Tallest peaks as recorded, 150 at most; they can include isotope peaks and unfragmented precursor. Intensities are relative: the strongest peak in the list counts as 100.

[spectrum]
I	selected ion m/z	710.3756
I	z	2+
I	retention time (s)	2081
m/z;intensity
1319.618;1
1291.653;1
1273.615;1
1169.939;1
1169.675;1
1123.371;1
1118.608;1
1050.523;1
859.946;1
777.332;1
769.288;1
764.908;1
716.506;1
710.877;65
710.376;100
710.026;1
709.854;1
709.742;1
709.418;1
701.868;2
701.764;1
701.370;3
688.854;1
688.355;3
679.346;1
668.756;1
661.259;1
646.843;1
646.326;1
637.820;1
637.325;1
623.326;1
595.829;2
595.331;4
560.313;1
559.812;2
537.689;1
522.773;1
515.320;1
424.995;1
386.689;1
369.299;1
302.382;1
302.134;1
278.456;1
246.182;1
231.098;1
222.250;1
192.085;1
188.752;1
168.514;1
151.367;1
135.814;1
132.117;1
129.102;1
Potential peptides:
#1 TEAPLNEKPATVK + a sodium ion in place of a proton (+21.982 Da) (site open) (strong, 90%)
Protein match: Small ribosomal subunit protein uS19A (rps1501, O94715) | Location: 73-85 | Measured neutral mass: 1418.737 Da
Assignments: 246.182 [y2], 515.320 [y5], 1118.608 [y10], 559.812 [y10²⁺], 595.331 [y11²⁺], 231.098 [b2], 302.134 [b3], 777.332 [b7], 637.325 [b12²⁺], 129.102 [y1-H2O], 701.370 [parent-H2O²⁺], 710.376 [parent²⁺], 560.313 [y10²⁺+i], 595.829 [y11²⁺+i], 701.868 [parent-H2O²⁺+i], 710.877 [parent²⁺+i]

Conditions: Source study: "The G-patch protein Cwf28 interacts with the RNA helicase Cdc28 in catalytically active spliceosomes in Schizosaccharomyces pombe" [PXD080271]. The sample is from Schizosaccharomyces pombe. The sample: strain: h- cwf28-TAP::KanMX4; genotype: Cwf28 C-terminally TAP-tagged; material: tandem affinity purification eluate from cells; treatment: bait: Cwf28-TAP; medium: YE + 5S, 32 °C; extract: tandem affinity purification, tryptic digest. The protease here was trypsin. Instrument: LTQ Orbitrap Elite (fragmentation by HCD).